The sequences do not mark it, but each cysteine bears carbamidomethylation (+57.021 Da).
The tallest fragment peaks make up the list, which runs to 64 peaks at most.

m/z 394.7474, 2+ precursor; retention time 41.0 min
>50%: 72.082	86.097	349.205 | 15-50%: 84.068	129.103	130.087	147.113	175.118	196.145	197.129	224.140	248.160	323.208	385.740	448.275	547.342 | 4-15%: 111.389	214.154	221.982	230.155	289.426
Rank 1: QLVVTTK
Confidence in the match: high
Modifications: none
Monoisotopic mass: 787.4804 Da
Precursor error: -0.1 ppm
Intensity explained: 74%
Bond coverage: 5 of 6
Taxon: Streptococcus pneumoniae
Measured neutral mass: 787.480 Da
Peak identities: immonium V (72.082) | immonium L/I (86.097) | y3 (349.205) | y2 (248.160) | y1 (147.113) | y1-H2O (129.103) | y1-NH3 (130.087) | b2-H2O (224.140) | y4 (448.275) | y5 (547.342) | b3-H2O (323.208) | p-H2O(2+) (385.740) | a2 (214.154)

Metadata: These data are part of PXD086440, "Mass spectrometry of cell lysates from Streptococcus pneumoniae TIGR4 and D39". Species in the dataset: Streptococcus pneumoniae TIGR4 and Streptococcus pneumoniae D39. For digestion, trypsin was used. The mass spectrometer was Q Exactive HF.